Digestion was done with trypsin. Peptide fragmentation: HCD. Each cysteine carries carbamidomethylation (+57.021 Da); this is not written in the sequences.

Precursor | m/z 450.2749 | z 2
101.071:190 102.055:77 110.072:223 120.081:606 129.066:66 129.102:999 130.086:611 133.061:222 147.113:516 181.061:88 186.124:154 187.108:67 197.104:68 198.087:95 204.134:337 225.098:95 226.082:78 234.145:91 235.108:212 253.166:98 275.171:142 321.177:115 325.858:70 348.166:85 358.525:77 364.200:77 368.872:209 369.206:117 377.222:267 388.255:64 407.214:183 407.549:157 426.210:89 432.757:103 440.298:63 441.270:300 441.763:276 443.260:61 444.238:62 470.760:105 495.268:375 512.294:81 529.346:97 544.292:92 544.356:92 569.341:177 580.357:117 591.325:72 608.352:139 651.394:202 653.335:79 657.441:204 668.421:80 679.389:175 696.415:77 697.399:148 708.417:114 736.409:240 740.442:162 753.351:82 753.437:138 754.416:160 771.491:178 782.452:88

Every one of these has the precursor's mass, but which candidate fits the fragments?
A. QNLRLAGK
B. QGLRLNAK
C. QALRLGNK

The answer is A.

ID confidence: 99%
Marked peaks: {"101.07": "a1", "129.07": "int. AG", "129.10": "y1-H2O", "130.09": "y1-NH3", "147.11": "y1", "186.12": "y2-H2O", "187.11": "y2-NH3", "204.13": "y2", "225.10": "b2-H2O", "226.08": "b2-NH3", "275.17": "y3", "377.22": "b7(2+)", "388.26": "y4", "441.27": "precursor-H2O(2+)", "441.76": "precursor-NH3(2+)", "495.27": "b4-NH3", "512.29": "b4", "544.36": "y5", "608.35": "b5-NH3", "657.44": "y6", "668.42": "a6", "679.39": "b6-NH3", "696.42": "b6", "736.41": "b7-NH3", "753.44": "b7", "771.49": "y7"}